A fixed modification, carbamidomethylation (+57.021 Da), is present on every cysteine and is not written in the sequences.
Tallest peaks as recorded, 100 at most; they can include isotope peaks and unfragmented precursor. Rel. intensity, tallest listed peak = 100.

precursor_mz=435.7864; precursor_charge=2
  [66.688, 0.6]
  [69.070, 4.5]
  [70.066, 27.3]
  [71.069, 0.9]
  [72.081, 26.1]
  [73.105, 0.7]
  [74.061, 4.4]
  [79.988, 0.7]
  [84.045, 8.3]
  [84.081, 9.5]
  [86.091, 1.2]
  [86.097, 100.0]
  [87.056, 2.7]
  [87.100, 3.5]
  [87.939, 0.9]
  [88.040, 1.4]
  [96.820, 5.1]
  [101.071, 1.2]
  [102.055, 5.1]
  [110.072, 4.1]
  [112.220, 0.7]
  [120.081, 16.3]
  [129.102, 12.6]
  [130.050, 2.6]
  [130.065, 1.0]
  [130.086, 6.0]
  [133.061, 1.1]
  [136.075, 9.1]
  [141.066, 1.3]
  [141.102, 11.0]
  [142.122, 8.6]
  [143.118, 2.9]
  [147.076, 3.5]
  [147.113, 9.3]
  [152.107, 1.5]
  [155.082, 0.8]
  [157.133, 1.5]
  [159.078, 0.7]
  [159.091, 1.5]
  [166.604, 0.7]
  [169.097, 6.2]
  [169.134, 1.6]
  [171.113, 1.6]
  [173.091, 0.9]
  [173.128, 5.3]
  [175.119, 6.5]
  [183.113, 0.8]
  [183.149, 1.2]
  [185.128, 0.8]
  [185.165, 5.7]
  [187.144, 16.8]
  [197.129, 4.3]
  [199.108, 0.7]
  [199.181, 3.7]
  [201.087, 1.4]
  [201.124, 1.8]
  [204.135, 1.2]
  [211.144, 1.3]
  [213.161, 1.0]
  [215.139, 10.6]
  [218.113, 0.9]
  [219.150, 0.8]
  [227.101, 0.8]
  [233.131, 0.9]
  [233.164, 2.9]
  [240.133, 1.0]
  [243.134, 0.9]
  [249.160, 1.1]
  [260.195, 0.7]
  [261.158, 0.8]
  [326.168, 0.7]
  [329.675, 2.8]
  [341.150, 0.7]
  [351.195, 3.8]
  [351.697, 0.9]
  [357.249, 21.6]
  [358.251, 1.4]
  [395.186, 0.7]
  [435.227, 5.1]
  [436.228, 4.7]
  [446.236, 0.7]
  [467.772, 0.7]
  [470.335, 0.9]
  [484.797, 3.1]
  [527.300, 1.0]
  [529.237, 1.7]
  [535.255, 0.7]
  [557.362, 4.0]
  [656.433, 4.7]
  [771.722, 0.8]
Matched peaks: 147.113 = y1 +K, 260.195 = y2 +L, 357.249 = y3 +P, 470.335 = y4 +I, 557.362 = y5 +S, 656.433 = y6 +V, 215.139 = b2 +IT, 129.102 = y1-H2O, 130.086 = y1-NH3, 197.129 = b2-H2O, 187.144 = a2, 173.128 = internal-TV-CO, 183.113 = internal-TV-H2O, 183.149 = internal-IP-CO, 201.124 = internal-TV, 211.144 = internal-IP, 70.066 = imm(P), 72.081 = imm(V), 74.061 = imm(T), 84.081 = imm(K-NH3), 86.097 = imm(L/I), 71.069 = imm(P) iso1, 87.100 = imm(L/I) iso1, 358.251 = y3 iso1
Plausible peptides:
  ITVSIPLK 0.99
Formula: C41H75N9O11; Calculated monoisotopic mass: 869.5586 Da; Intensity explained: 62%; Cleavages seen: 6 of 7; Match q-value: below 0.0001; Species: Escherichia coli; Precursor neutral mass: 869.558 Da; Order taken from the database: I1-T2

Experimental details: The biological material was derived from Escherichia coli. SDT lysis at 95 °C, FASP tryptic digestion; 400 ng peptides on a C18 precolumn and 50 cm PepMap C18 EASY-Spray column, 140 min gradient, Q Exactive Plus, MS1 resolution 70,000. The protease here was trypsin. MS2 spectra: HCD, acquired on Q Exactive Plus.